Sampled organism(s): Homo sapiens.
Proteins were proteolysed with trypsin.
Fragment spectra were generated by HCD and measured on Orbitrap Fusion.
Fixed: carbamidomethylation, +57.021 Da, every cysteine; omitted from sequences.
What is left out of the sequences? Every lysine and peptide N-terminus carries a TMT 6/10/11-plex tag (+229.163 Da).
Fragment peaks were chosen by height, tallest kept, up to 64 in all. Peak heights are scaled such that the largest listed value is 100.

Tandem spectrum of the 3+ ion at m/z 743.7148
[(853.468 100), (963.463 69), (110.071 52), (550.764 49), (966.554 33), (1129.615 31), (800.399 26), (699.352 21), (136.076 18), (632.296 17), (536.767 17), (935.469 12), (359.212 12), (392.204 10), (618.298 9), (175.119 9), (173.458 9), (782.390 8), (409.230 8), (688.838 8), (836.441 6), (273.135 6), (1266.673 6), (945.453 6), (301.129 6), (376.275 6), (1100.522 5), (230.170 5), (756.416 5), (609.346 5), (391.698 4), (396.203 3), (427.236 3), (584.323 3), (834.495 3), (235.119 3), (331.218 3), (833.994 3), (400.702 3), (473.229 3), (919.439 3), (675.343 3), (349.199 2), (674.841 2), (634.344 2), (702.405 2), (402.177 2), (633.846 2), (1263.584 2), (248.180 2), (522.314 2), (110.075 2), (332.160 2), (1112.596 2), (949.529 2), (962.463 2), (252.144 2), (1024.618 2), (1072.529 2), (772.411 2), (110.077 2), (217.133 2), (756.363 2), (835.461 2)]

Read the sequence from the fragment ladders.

Since the precursor at m/z 743.7148 has charge 3+, its neutral mass is 2228.123 Da.

From a start of water plus a proton (19.018), the y ions read from the C-terminal end:
y1 175.119: +156.101 = R
y3 409.230: +234.111 = a gap that may be A + Y, or F + S, or H + P (this step gives no order)
y4 522.314: +113.084 = L/I
y5 609.346: +87.032 = S
y6 756.416: +147.070 = F
y7 853.468: +97.052 = P
y8 966.554: +113.086 = L/I
y9 1129.615: +163.061 = Y
y10 1266.673: +137.058 = H
From: last y ion; to: whole peptide (MH+); difference: 962.46 = residues left unassigned

With a proton (1.007) as the starting point, the b ladder from the N-terminus reads:
b1 359.212: +358.205 = E with the terminal +229.16
b3 584.323: +225.111 = a gap that may be P + Q (this step gives no order)
b4 699.352: +115.029 = D
b5 800.399: +101.047 = T
b6 963.463: +163.064 = Y
b7 1100.522: +137.059 = H
b8 1263.584: +163.062 = Y

These singly charged ions give only part of the sequence: E(225.111 Da)DTYHYLPFSL(234.111 Da)R. Any L could be I.

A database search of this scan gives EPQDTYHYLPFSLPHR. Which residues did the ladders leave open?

225.111 = PQ (calculated 225.111)
234.111 = PH (calculated 234.112)
Total: 2228.122 Da calculated, 2228.123 Da from the precursor.

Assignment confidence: 0.99
Identified fragments:
175.119	y(1)
409.230	y(3)
522.314	y(4)
609.346	y(5)
756.416	y(6)
853.468	y(7)
427.236	y(7) 2+
966.554	y(8)
1129.615	y(9)
1266.673	y(10)
633.846	y(10) 2+
359.212	b(1)
584.323	b(3)
699.352	b(4)
800.399	b(5)
963.463	b(6)
1100.522	b(7)
550.764	b(7) 2+
1263.584	b(8)
632.296	b(8) 2+
688.838	b(9) 2+
392.204	y(3)-NH3
835.461	y(7)-H2O
836.441	y(7)-NH3
949.529	y(8)-NH3
1112.596	y(9)-NH3
782.390	b(5)-H2O
945.453	b(6)-H2O
331.218	a(1)
935.469	a(6)
1072.529	a(7)
235.119	PH internal
273.135	YH-CO internal
301.129	YH internal
332.160	PFS internal
402.177	TYH internal
110.071	Imm-H
136.076	Imm-Y
230.170	cleaved tag
634.344	y(10) 2+ M+1